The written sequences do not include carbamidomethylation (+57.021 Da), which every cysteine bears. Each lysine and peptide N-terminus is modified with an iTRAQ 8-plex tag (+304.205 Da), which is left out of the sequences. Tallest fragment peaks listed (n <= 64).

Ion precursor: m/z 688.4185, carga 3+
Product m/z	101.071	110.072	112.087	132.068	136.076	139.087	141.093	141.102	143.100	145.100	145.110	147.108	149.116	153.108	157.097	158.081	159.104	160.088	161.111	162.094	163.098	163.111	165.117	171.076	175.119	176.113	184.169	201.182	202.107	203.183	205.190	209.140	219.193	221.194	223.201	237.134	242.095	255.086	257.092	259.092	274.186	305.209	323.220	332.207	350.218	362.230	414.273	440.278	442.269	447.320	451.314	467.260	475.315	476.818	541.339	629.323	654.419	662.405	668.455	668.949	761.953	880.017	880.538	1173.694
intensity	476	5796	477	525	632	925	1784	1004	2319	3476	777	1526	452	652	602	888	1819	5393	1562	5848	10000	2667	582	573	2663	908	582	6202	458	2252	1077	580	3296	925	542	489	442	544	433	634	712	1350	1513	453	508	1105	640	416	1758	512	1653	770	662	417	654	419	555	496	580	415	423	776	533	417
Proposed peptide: HVLHVQLNRPNK (confidence 65%)
Observed mass: 2062.234 Da
Ion assignments: 101.071 (imm(Q)); 110.072 (imm(H)); 112.087 (imm(R-NH3)); 305.209 (whole tag); 414.273 (a1+); 442.269 (b1+); 451.314 (y1+); 541.339 (b2+); 654.419 (b3+); 662.405 (y3+); 761.953 (y10++); 1173.694 (y7+)

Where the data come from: This sample is of Homo sapiens origin. Sample conditions: material: uterosacral ligament connective tissue. The peptides result from digestion with trypsin. Mass spectrometer used: Q Exactive.